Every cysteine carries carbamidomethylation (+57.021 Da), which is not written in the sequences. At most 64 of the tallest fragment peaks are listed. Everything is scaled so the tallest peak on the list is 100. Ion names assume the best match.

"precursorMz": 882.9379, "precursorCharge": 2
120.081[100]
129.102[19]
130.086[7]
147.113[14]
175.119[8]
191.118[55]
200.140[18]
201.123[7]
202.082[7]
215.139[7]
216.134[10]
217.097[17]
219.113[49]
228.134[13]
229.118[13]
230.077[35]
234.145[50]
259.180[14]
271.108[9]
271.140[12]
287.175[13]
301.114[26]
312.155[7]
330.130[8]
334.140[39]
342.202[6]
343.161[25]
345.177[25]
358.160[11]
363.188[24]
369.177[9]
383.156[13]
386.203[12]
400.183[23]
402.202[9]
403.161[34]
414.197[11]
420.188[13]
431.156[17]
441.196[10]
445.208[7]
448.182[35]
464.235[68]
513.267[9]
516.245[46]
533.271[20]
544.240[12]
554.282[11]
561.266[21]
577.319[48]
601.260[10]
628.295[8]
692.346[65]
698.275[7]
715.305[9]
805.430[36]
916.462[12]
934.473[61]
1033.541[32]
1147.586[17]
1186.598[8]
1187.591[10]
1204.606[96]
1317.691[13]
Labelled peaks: 147.113 [y1+]; 234.145 [y2+]; 363.188 [y3+]; 464.235 [y4+]; 577.319 [y5+]; 692.346 [y6+]; 805.430 [y7+]; 934.473 [y8+]; 1033.541 [y9+]; 1147.586 [y10+]; 1204.606 [y11+]; 1317.691 [y12+]; 219.113 [b2+]; 334.140 [b3+]; 448.182 [b4+]; 561.266 [b5+]; 129.102 [y1-H2O+]; 130.086 [y1-NH3+]; 216.134 [y2-H2O+]; 345.177 [y3-H2O+]; 916.462 [y8-H2O+]; 1186.598 [y11-H2O+]; 431.156 [b4-NH3+]; 544.240 [b5-NH3+]; 601.260 [b6-NH3+]; 715.305 [b7-NH3+]; 191.118 [a2+]; 420.188 [a4+]; 533.271 [a5+]; 200.140 [internal NL-CO]; 201.123 [internal VE-CO]; 202.082 [internal DN-CO]; 215.139 [internal LT]; 228.134 [internal NL]; 229.118 [internal VE]; 230.077 [internal DN]; 271.140 [internal GNV]; 301.114 [internal ADN]; 342.202 [internal VEI]; 343.161 [internal DNL]; 358.160 [internal EID]; 400.183 [internal DNLG]; 414.197 [internal ADNL]; 120.081 [imm(F)]; 1187.591 [y11-H2O+ iso1]
Best hit: FADNLGNVEIDLTESK
How sure: almost certain
Next best: n/a
Calculated mass: 1763.8578 Da | Error: +2.0 ppm | Share of listed intensity explained: 83% | Bond coverage: 14 of 15 | Taxon: Homo sapiens | Order taken from the database: F1-A2

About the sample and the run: The sample was obtained from Homo sapiens. Sample details: clinical group: histologically normal; time: adult; material: frontal cortex; extract: basic reversed-phase peptide fractionation; method: basic reversed-phase fractionation, LTQ Orbitrap Elite; fraction: 08. Acquired with HCD fragmentation.